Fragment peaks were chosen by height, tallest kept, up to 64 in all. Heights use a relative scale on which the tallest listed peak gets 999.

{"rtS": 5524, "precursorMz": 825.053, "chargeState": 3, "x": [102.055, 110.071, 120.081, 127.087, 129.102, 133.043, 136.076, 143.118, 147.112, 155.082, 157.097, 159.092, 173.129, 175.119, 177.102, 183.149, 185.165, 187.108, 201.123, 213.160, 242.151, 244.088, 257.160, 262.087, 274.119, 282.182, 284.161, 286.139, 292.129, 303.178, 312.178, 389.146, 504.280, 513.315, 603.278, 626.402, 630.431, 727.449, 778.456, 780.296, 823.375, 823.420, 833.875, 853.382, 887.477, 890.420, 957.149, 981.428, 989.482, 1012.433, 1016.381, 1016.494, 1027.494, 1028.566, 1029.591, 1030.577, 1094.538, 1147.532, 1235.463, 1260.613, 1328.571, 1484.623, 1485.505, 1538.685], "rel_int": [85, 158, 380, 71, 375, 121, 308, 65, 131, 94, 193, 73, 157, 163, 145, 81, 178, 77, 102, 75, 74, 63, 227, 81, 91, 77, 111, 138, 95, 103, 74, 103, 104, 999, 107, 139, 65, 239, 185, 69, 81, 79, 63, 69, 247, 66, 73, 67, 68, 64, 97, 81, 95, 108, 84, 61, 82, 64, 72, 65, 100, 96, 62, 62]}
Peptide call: (carb)-LETC(cam)FLKYDDEEC(cam)TLPIAGR
Confidence: probable, 85%
Could also be: something else (unlikely, 15%)
Chemical formula: C106H165N27O37S2
Monoisotopic mass: 2472.1301 Da
Bonds covered: 13 of 19
Source protein: Fibrillin-1 (Fbn1, Q61554)
Location: 957-976
Taxon: Mus musculus
Observed mass: 2472.137 Da
Residues the ladder does not order: T3-F5, Y8-D9, P16-I17, A18-G19
Identified fragments: E immonium at 102.055, F immonium at 120.081, a1 at 129.102, C(cam) immonium at 133.043, Y immonium at 136.076, b1 at 157.097, y1 at 175.119, internal IAG at 242.151, y5++ at 257.160, internal TC(cam) at 262.087, internal PIA at 282.182, b2 at 286.139, y3 at 303.178, y5 at 513.315, y6 at 626.402, y7 at 727.449, y14++ at 833.875, y8 at 887.477, y15++ at 890.420, y11 at 1260.613, b10 at 1328.571, y13 at 1538.685

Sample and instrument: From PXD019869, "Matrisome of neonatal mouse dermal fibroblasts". Sample from Mus musculus. The sample: material: extracellular matrix deposited by neonatal dermal fibroblasts; genotype: Spag17 heterozygous; extract: decellularized matrix, urea solubilized, deglycosylated, Lys-C/trypsin digest. Digestion protease: trypsin. Recorded on LTQ Orbitrap Velos.